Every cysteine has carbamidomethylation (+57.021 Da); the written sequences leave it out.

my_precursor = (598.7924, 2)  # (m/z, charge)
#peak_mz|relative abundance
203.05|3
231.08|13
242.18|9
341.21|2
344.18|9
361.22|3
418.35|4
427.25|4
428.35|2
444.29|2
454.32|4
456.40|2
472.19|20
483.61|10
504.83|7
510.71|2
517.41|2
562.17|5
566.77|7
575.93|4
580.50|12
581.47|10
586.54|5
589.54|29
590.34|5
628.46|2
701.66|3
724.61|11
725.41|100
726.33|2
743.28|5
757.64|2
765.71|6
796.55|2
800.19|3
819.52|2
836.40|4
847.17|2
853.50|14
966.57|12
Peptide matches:
1. TEIQPGDDVGR[Label:13C(6)15N(4)]: high, 99%
Chemical formula: C42[13C]6H79N11[15N]4O20; Bonds covered: 6 of 10; Observed mass: 1195.570 Da
Labelled peaks: 203.05 a2, 231.08 b2, 242.18 y2, 341.21 y3, 344.18 b3, 427.25 y8++, 444.29 a4, 454.32 b4-H2O, 456.40 y4, 472.19 b4, 483.61 y9++, 589.54 prec-H2O++, 725.41 y7, 726.33 y7 isotope, 836.40 y8-NH3, 853.50 y8, 966.57 y9

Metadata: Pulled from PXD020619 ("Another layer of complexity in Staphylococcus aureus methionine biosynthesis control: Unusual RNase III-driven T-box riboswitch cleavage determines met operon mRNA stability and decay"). Biological source: Staphylococcus aureus subsp. aureus str. Newman. Experimental condition: strain: Newman; material: cells; medium: chemically defined medium without methionine; treatment: methionine addition after methionine deprivation; dose: 10 mM methionine. The proteins had been digested by trypsin. Fragment masses are of low resolution, good to about 0.5 m/z.